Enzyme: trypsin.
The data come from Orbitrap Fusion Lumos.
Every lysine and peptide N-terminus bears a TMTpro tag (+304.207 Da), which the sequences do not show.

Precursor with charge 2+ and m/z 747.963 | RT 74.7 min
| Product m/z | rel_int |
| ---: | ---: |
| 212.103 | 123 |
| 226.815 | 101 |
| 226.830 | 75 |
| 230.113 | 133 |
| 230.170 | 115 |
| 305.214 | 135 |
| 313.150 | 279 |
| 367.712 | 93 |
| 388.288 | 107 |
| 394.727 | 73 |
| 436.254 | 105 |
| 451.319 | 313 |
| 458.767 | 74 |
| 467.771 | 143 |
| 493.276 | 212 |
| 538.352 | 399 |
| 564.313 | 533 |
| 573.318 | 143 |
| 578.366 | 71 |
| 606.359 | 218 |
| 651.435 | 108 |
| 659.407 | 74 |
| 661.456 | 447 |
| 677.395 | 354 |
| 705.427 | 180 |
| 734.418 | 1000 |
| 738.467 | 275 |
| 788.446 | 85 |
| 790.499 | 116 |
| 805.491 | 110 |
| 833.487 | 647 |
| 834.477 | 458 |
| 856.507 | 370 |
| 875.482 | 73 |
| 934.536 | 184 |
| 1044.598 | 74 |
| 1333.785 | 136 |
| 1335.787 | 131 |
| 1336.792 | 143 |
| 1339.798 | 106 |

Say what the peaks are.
[(834.48, "b5"), (661.46, "y3"), (451.32, "y1"), (606.36, "b3"), (493.28, "b2"), (705.43, "b4"), (305.21, "tag ion"), (790.50, "y4"), (436.25, "b1"), (1044.60, "b7"), (578.37, "a3")]

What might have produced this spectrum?
MGLVEPLK
Assignment confidence: 0.99
Other contenders: n/a
Apparently also in the isolation window: GMALGVTQTLPEKESVSLSK (4+), giving y2 538.35, b3 564.31, y3 651.44, b4 677.40, b5 734.42, y4 738.47, b6 833.49, b7 934.54